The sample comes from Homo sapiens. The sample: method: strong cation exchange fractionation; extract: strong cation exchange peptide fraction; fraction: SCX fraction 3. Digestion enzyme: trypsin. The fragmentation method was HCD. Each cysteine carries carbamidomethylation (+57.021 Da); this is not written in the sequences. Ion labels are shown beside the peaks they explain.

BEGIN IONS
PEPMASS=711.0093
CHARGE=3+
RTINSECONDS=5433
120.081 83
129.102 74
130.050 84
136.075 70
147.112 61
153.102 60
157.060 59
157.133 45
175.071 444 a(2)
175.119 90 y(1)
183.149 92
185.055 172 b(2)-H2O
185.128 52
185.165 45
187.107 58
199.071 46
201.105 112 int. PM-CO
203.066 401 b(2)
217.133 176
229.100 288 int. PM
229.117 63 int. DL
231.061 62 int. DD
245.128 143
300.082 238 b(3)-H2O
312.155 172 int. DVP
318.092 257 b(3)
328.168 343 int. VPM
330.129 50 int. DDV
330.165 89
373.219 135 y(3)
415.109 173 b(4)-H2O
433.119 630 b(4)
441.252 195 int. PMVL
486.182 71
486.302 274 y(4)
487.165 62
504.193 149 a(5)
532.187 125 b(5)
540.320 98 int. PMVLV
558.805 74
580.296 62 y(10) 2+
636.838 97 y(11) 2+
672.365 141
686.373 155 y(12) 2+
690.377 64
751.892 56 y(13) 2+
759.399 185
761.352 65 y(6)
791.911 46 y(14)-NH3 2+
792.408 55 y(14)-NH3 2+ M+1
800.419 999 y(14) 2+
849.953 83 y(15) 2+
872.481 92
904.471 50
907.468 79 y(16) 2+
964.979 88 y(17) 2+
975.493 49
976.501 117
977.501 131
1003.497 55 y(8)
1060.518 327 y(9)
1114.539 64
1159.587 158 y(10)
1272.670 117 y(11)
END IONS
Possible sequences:
  DSDDVPMVLVGNKCDLPTR, probability 0.99
Modifications: only the fixed ones; Calculated monoisotopic mass: 2130.0085 Da; Matched intensity: 75%; Bonds covered: 14 of 18; From protein: GTPase NRas (NRAS, P01111); Residues: 105-123; Observed mass: 2130.006 Da; Order not fixed by the main ion series: D1-S2, N12-K13, C14-D15, P17-T18